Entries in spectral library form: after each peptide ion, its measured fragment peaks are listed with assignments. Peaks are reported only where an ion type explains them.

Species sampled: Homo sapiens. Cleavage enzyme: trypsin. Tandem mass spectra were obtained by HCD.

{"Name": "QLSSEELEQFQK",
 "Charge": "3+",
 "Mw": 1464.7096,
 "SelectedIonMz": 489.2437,
 "ms2": [[101.072, 228, "a1"], [102.056, 1000, "immonium E"], [120.081, 734, "immonium F"], [129.103, 571, "y1-H2O"], [130.087, 509, "y1-NH3"], [147.113, 794, "y1"], [199.072, 204, "SE-H2O internal"], [201.124, 587, "LS internal"], [214.155, 172, "a2"], [215.140, 167, "EL-CO internal"], [217.083, 153, "SE internal"], [224.139, 127, "b2-H2O"], [225.124, 142, "b2-NH3"], [242.150, 253, "b2"], [243.134, 236, "EL internal"], [257.161, 197, "y2-H2O"], [258.145, 394, "y2-NH3"], [275.172, 215, "y2"], [276.133, 233, "QF internal"], [312.154, 113, "b3-NH3"], [371.194, 131, "LEQ internal"], [398.207, 158, "b4-H2O"], [422.242, 415, "y3"], [433.157, 106, "SSEE internal"], [527.246, 305, "b5-H2O"], [528.234, 121, "b5-NH3"], [532.287, 195, "y4-H2O"], [533.275, 350, "y4-NH3"], [545.257, 175, "b5"], [550.301, 400, "y4"], [656.290, 403, "b6-H2O"], [661.332, 390, "y5-H2O"], [662.321, 214, "y5-NH3"], [674.299, 358, "b6"], [679.343, 760, "y5"], [792.427, 242, "y6"]]}
Estimated confidence: firm

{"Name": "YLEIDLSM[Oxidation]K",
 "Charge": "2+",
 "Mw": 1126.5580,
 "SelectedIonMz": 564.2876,
 "ms2": [[129.103, 31, "y1-H2O"], [136.076, 854, "immonium Y"], [147.114, 21, "y1"], [173.129, 110, "LS-CO internal"], [201.124, 39, "LS internal"], [215.140, 46, "LE-CO internal"], [230.151, 20, "y2-CH4SO"], [243.134, 42, "LE internal"], [249.160, 1000, "a2"], [276.136, 22, "y2-H2O"], [277.155, 388, "b2"], [294.148, 43, "y2"], [381.181, 129, "y3"], [406.198, 107, "b3"], [430.266, 54, "y4-CH4SO"], [494.261, 158, "y4"], [545.293, 106, "y5-CH4SO"], [609.291, 164, "y5"], [658.376, 157, "y6-CH4SO"], [722.375, 213, "y6"], [787.422, 448, "y7-CH4SO"], [833.408, 137, "y7-H2O"], [851.419, 566, "y7"], [900.507, 32, "y8-CH4SO"], [964.510, 133, "y8"]]}
Estimated confidence: firm